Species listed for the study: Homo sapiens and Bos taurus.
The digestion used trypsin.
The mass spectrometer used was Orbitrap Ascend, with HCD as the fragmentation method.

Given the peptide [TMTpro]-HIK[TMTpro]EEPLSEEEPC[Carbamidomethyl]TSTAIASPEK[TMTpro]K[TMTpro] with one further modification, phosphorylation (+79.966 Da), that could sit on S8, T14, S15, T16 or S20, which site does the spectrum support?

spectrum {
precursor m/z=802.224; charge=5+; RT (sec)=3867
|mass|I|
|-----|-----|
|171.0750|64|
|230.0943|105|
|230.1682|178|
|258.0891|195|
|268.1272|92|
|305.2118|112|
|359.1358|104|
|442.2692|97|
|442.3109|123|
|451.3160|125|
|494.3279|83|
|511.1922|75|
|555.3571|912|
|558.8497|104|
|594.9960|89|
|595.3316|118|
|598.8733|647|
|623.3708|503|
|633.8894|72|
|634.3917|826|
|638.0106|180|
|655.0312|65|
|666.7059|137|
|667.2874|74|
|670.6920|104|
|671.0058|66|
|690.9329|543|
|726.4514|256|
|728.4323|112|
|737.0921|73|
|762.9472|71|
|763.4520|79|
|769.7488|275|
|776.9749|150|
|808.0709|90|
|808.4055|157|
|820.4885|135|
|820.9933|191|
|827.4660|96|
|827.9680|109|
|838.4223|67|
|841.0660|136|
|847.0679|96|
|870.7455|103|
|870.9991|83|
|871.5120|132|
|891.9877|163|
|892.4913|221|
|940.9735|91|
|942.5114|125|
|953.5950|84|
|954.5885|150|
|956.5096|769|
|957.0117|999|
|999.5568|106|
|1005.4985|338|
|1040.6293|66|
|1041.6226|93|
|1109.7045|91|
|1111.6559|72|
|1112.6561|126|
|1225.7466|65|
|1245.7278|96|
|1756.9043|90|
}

A fit to y13^3+ at 666.7059, y13^2+ at 999.5568 and b11^2+ at 1005.4985 is obtained with S8 and not with T14. The modification must be on S8, not on S15, to fit y13^3+ at 666.7059, y10^2+ at 820.4885 and b11^2+ at 1005.4985. Evidence: y13^3+ at 666.7059, y9^2+ at 776.9749 and b11^2+ at 1005.4985. Fits S8. Does not fit T16. Site = S8; peptide = [TMTpro]-HIK[TMTpro]EEPLS[Phospho]EEEPC[Carbamidomethyl]TSTAIASPEK[TMTpro]K[TMTpro].

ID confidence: near certain, 99%
Annotated peaks: 230.09 -> int(PC[Carbamidomethyl]-28); 258.09 -> int(PC[Carbamidomethyl]); 305.21 -> intact tag; 359.14 -> int(PC[Carbamidomethyl]T); 442.27 -> b1; 442.31 -> y2^2+; 451.32 -> y1; 494.33 -> b3^2+; 555.36 -> b2; 558.85 -> b4^2+; 598.87 -> y5^2+; 623.37 -> b5^2+; 634.39 -> y6^2+; 666.71 -> y13^3+; 690.93 -> y7^2+; 726.45 -> y8^2+; 728.43 -> b7^2+; 762.95 -> b8-98^2+; 763.45 -> b8-98^2+ M+1; 776.97 -> y9^2+; 820.49 -> y10^2+; 820.99 -> y10^2+ M+1; 827.47 -> b9-98^2+; 827.97 -> b9-98^2+ M+1; 891.99 -> b10-98^2+; 892.49 -> b10-98^2+ M+1; 940.97 -> b10^2+; 942.51 -> y12-17^2+; 956.51 -> b11-98^2+; 957.01 -> b11-98^2+ M+1; 999.56 -> y13^2+; 1005.50 -> b11^2+; 1109.70 -> y4; 1245.73 -> b5